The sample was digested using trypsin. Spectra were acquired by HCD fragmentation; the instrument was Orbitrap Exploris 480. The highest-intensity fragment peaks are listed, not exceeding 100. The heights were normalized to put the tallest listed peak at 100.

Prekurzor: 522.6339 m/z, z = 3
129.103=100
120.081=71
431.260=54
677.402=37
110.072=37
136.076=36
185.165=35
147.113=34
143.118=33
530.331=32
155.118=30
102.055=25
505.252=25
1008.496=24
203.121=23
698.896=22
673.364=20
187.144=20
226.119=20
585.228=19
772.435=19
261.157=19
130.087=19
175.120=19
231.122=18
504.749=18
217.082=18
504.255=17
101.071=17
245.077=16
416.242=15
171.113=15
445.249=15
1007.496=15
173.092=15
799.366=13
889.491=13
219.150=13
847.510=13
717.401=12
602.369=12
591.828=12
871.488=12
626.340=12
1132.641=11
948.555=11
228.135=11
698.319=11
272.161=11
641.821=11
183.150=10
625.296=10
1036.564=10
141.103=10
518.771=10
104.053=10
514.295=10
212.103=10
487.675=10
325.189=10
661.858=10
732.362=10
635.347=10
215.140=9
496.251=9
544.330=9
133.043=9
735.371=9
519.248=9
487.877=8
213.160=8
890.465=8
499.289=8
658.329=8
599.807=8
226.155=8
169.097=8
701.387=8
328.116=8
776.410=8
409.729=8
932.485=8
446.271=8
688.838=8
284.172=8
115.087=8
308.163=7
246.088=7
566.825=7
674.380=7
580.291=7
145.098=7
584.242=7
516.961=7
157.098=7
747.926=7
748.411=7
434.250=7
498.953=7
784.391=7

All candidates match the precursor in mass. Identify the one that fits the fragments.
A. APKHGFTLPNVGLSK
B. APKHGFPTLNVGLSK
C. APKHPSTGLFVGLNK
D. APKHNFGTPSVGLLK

The answer is APKHPSTGLFVGLNK, option C. Looking at matched b and y ions, we get 7 for A, 8 for B, 17 for C and 8 for D.

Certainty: almost certain, 99%
What each peak is:
mz,ion
147.113,y1
261.157,y2
431.260,y4
530.331,y5
677.402,y6
847.510,y8
948.555,y9
1132.641,y11
566.825,y11++
635.347,y12++
747.926,y14++
498.953,y14+++
169.097,b2
434.250,b4
776.410,b8
889.491,b9
445.249,b9++
1036.564,b10
129.103,y1-H2O
130.087,y1-NH3
626.340,y12-H2O++
416.242,b4-H2O
871.488,b9-H2O
701.387,b14-H2O++
141.103,a2
748.411,a8
516.961,prec-NH3+++
272.161,internal TGL
110.072,imm(H)
120.081,imm(F)
499.289,y14+++ 13C